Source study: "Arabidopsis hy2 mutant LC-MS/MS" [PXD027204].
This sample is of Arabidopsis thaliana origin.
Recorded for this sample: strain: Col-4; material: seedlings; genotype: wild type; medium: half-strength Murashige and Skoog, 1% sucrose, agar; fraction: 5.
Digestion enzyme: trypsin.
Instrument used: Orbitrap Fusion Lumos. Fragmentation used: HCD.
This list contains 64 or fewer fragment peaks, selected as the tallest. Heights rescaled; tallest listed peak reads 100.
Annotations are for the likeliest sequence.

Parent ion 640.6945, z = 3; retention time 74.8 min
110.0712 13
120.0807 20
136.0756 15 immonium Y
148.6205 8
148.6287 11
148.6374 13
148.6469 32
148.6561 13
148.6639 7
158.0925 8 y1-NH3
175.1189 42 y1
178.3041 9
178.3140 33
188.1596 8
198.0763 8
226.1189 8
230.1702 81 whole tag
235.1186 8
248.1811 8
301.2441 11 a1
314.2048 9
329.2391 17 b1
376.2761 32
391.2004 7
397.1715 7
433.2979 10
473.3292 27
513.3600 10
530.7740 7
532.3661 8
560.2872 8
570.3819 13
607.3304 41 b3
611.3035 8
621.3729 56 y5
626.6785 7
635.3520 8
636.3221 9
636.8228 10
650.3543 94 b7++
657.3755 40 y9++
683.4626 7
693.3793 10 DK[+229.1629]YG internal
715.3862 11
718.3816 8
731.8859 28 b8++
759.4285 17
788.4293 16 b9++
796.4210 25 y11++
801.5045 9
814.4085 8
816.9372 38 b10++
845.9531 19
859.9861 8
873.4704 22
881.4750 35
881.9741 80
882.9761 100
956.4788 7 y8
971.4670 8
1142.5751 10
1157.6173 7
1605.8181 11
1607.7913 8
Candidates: {"[+229.1629]-VYDK[+229.1629]YGDYIGIR": "99%"}
PTMs: a TMT 6/10/11-plex tag on the N-terminus and a TMT 6/10/11-plex tag on K4 | Chemical formula: C84[13C]8H140N18[15N]2O24 | Precursor error: +3.0 ppm | Observed mass: 1919.062 Da | Order not fixed by the main ion series: Y2-D3, Y5-D7